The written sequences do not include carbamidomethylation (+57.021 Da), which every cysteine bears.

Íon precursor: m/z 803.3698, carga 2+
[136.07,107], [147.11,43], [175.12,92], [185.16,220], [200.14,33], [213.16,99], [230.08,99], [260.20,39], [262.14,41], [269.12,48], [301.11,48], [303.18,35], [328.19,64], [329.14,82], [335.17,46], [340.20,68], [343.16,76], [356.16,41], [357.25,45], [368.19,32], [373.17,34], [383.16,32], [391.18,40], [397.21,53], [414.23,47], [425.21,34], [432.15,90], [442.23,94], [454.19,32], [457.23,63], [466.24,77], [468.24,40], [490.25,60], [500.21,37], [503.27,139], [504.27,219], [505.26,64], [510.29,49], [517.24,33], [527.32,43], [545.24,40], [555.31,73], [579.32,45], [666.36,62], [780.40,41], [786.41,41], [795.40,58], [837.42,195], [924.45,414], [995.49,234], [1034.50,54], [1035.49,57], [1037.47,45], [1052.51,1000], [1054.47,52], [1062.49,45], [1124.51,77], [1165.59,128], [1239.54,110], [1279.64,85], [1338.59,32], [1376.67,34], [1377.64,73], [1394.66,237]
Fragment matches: 175.12 is y1, 1124.51 is y9, 340.20 is a4, 269.12 is b3, 1037.47 is y8, 368.19 is b4
Leading candidate: PNGVNSVEMMDKER [70%]; alternatively none of these [30%]
Neutral mass: 1604.725 Da

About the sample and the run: The sample was taken from Homo sapiens. Experimental condition: material: retinal pigment epithelium, organelle-enriched fraction; clinical group: early AMD (Minnesota Grading System stage 2). The peptides result from digestion with trypsin. Instrument | Orbitrap Fusion Lumos.